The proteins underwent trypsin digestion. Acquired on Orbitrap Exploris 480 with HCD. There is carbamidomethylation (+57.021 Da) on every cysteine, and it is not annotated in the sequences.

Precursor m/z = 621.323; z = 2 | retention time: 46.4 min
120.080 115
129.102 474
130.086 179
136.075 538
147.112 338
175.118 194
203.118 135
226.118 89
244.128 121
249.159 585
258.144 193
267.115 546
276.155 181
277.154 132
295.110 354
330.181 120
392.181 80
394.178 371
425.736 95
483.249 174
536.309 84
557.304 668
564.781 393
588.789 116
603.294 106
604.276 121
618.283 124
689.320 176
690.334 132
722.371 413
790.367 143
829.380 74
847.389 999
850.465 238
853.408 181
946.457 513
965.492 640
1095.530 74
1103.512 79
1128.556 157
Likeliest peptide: LYDKGEFIEK (0.99)
Modifications: none | Formula: C58H88N12O18 | Monoisotopic mass: 1240.6340 Da | Share of listed intensity explained: 52% | Backbone bonds with an ion: 8 of 9 | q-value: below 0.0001 | Measured neutral mass: 1240.631 Da | Order taken from the database: G5-E6
Annotated peaks:
120.080 115 immonium F
129.102 474 y1-H2O
130.086 179 y1-NH3
136.075 538 immonium Y
147.112 338 y1
175.118 194 unknown
203.118 135 unknown
226.118 89 unknown
244.128 121 DK internal
249.159 585 a2
258.144 193 y2-H2O
267.115 546 unknown
276.155 181 y2
277.154 132 b2
295.110 354 unknown
330.181 120 unknown
392.181 80 b3
394.178 371 unknown
425.736 95 y7++
483.249 174 y8++
536.309 84 y4
557.304 668 unknown
564.781 393 y9++
588.789 116 unknown
603.294 106 unknown
604.276 121 unknown
618.283 124 unknown
689.320 176 unknown
690.334 132 unknown
722.371 413 y6
790.367 143 unknown
829.380 74 unknown
847.389 999 unknown
850.465 238 y7
853.408 181 b7
946.457 513 unknown
965.492 640 y8
1095.530 74 b9
1103.512 79 unknown
1128.556 157 y9
Likely also present: M[Oxidation]FVGTAAQEDR (2+, m/z 620.78): 175.118 y1; 295.110 b2; 394.178 b3; 618.283 y5; 689.320 y6; 790.367 y7; 847.389 y8; 946.457 y9